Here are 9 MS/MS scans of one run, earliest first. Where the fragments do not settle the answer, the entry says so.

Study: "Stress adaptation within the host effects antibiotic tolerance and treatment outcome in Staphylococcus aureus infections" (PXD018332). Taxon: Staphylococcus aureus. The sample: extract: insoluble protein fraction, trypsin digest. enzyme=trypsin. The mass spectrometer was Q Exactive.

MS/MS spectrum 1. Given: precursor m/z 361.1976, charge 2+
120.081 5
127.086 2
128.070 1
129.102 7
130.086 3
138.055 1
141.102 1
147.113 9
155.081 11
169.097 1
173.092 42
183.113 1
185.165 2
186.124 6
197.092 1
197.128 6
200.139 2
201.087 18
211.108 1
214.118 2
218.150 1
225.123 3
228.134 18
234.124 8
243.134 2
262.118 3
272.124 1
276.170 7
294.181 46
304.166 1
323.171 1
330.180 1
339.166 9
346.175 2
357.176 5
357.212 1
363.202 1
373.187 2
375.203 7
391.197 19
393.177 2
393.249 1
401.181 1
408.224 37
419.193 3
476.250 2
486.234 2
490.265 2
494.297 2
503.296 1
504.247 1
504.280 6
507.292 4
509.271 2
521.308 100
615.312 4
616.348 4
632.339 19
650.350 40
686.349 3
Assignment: GLGEAFK (long shot, 35%)
Precursor neutral mass: 720.381 Da
Interpreted peaks:
m/z 120.081: Imm-F
m/z 129.102: y1-H2O
m/z 130.086: y1-NH3
m/z 147.113: y1
m/z 200.139: a3
m/z 228.134: b3
m/z 276.170: y2-H2O
m/z 294.181: y2
m/z 339.166: b4-H2O
m/z 357.176: b4
m/z 476.250: y4-H2O

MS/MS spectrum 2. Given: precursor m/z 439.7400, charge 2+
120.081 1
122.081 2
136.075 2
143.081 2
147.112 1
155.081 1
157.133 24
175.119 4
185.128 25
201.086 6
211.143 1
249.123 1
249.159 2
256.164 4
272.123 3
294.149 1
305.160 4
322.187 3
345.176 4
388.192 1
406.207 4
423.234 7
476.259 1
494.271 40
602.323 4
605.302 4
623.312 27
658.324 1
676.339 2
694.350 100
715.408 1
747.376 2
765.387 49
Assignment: not identified
Precursor neutral mass: 877.465 Da

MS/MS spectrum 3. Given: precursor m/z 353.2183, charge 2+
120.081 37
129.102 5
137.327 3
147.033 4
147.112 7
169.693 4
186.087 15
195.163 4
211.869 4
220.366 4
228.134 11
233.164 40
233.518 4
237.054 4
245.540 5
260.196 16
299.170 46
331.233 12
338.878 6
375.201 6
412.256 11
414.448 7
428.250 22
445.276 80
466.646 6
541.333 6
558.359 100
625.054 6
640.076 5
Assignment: FAGVALK (toss-up, 60%)
Precursor neutral mass: 704.422 Da
Interpreted peaks:
m/z 120.081: Imm-F
m/z 129.102: y1-H2O
m/z 147.112: y1
m/z 228.134: internal AGV
m/z 260.196: y2
m/z 299.170: internal AGVA
m/z 331.233: y3
m/z 375.201: b4
m/z 541.333: y6-NH3
m/z 558.359: y6

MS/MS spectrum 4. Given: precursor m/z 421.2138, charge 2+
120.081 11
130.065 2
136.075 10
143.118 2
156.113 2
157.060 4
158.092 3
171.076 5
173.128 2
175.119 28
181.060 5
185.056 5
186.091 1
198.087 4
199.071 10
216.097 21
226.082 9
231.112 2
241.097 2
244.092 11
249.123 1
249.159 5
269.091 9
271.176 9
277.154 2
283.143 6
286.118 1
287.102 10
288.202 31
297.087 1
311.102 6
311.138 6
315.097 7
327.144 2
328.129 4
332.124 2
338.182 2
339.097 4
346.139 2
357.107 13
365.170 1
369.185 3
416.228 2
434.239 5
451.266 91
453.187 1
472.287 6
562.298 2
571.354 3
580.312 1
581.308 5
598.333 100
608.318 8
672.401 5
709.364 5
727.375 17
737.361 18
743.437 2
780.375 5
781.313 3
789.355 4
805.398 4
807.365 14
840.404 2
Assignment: none found
Precursor neutral mass: 840.413 Da

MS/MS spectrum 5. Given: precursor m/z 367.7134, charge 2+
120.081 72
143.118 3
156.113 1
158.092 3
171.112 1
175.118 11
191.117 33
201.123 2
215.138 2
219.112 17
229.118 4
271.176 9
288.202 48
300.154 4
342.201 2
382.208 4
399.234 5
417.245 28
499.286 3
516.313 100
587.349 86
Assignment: unidentified
Precursor neutral mass: 733.412 Da

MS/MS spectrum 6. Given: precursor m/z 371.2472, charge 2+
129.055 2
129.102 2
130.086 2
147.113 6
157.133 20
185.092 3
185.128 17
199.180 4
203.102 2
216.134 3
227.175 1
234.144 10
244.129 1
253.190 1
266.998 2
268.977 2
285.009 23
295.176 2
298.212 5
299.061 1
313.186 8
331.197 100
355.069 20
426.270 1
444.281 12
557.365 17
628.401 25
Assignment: LLASPIK (toss-up, 55%)
Precursor neutral mass: 740.480 Da
Interpreted peaks:
m/z 129.102: y1-H2O
m/z 130.086: y1-NH3
m/z 147.113: y1
m/z 199.180: a2
m/z 227.175: b2
m/z 298.212: b3
m/z 426.270: y4-H2O
m/z 444.281: y4
m/z 628.401: y6

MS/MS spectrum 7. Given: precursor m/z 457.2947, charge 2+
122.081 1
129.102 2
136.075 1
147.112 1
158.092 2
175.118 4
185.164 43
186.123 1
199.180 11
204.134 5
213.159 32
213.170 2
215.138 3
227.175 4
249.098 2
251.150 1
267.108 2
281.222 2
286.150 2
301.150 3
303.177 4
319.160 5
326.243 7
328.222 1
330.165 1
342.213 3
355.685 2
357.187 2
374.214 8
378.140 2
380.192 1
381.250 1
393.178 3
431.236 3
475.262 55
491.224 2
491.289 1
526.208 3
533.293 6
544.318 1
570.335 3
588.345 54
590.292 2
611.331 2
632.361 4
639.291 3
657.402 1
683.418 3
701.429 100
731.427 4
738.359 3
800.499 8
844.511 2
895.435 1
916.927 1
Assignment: unassigned
Precursor neutral mass: 912.575 Da

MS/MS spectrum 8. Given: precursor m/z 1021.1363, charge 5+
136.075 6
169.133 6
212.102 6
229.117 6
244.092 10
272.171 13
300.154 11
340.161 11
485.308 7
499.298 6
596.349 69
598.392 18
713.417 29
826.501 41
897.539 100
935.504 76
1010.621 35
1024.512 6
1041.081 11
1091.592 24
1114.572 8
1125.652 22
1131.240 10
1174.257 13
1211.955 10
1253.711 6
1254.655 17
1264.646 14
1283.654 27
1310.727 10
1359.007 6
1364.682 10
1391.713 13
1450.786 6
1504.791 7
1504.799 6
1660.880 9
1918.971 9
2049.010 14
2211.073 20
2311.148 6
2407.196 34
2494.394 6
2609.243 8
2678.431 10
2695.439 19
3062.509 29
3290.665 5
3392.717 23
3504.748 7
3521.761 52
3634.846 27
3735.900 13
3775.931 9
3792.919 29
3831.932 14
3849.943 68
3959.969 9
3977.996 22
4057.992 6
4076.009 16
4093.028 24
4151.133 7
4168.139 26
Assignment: unassigned
Precursor neutral mass: 5100.645 Da

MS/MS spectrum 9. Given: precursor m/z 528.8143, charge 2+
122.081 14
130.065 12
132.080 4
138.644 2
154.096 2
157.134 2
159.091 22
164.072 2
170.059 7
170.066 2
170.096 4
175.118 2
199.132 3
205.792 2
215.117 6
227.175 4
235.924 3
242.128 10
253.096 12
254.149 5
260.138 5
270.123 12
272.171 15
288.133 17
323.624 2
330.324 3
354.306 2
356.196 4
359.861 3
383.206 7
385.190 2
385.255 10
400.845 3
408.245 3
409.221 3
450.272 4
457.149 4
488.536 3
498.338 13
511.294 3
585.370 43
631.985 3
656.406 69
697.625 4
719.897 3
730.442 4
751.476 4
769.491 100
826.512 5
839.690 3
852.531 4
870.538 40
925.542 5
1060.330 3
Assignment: (ac)-M(ox)LKQILPR (toss-up, 40%)
Precursor neutral mass: 1055.614 Da
Interpreted peaks:
m/z 175.118: y1
m/z 272.171: y2
m/z 385.255: y3
m/z 498.338: y4